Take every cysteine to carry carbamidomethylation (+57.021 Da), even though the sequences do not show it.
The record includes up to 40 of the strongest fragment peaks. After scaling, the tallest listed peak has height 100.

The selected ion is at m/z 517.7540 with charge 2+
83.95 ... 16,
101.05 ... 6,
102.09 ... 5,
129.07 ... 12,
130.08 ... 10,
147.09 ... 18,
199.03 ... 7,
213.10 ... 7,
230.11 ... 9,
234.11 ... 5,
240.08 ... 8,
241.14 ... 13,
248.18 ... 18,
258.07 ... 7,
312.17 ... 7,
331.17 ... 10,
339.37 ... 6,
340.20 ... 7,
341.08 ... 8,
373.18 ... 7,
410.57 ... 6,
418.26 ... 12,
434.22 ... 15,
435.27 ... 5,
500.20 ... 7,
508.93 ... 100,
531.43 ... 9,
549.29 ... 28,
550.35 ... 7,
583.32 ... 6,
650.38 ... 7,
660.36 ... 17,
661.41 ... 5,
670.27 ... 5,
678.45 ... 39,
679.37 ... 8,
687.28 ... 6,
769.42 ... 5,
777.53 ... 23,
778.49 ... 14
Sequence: QEVEDSVTK
Match confidence: 99%
Elemental formula: C42H71N11O19; Calculated mass: 1033.4928 Da; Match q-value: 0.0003; From protein: GRIP and coiled-coil domain-containing protein 2 (GCC2, Q8IWJ2); Location: 104-112; Organism: Homo sapiens; Residues whose order the peaks leave open: Q1-E2, S6-V7
Interpreted peaks:
a1+: 101.05
y1-H2O+: 129.07
y1+: 147.09
a2+ or y2-H2O+: 230.11
b2-H2O+: 240.08
b2-NH3+: 241.14
y2+: 248.18
b2+: 258.07
b3-NH3+: 340.20
y4+: 434.22
y4+ iso1: 435.27
prec-H2O++: 508.93
y5+: 549.29
y5+ iso1: 550.35
b5-H2O+: 583.32
y6-H2O+: 660.36
b6-H2O+: 670.27
y6+: 678.45
y6+ iso1: 679.37
b7-H2O+: 769.42
y7+: 777.53
y7+ iso1: 778.49

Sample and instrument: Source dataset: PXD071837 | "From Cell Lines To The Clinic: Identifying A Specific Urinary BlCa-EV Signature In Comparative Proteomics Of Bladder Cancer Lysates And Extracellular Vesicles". This one is from Homo sapiens. Enzymatic digestion was performed using trypsin. These are HCD spectra acquired on Orbitrap Eclipse. The fragment scans are low resolution (about ±0.5 m/z).